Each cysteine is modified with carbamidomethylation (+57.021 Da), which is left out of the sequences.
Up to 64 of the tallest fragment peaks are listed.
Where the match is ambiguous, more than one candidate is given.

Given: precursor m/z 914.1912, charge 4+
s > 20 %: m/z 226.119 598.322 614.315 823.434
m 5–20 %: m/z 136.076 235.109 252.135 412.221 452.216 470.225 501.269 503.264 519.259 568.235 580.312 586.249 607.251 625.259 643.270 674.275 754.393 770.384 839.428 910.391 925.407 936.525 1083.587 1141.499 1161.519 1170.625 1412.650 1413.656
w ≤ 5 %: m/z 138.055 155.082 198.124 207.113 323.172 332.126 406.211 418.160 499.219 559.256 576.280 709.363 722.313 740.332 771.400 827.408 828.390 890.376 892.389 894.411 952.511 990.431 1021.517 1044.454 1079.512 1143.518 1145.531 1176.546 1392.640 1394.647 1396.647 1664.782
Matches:
1. TGDSGPAGPP(+15.99)GPPGPPGPPGPPSGGYDFSFLPQPPQEK (confidence 35%)
2. another sequence or form (confidence 65%)
Precursor neutral mass: 3652.736 Da
Fragment annotation:
mz,ion
501.269,y4
598.322,y5
823.434,y7
412.221,y7^2+
936.525,y8
1083.587,y9
1170.625,y10
418.160,b5
586.249,b7
643.270,b8
740.332,b9
910.391,b11
1161.519,b14
1412.650,b17
580.312,y5-H2O
568.235,b7-H2O
625.259,b8-H2O
722.313,b9-H2O
892.389,b11-H2O
1143.518,b14-H2O
1394.647,b17-H2O
155.082,int GP
198.124,int PQ-CO
207.113,int FS-CO
226.119,int PQ
235.109,int FS
252.135,int GPP
323.172,int PQP
406.211,int PGPPG
452.216,int PPQE
503.264,int PPGPPG
519.259,int PP(+15.99)GPPG
559.256,int PPSGGY
136.076,immonium Y
1413.656,b17 M+1

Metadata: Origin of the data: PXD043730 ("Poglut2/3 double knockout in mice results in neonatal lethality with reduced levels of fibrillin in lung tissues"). Origin (species): Mus musculus. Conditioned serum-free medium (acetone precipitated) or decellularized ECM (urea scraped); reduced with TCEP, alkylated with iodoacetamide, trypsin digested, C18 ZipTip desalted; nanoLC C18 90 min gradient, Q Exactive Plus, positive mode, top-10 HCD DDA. Enzyme used for proteolysis: trypsin. Precursor fragmentation: HCD.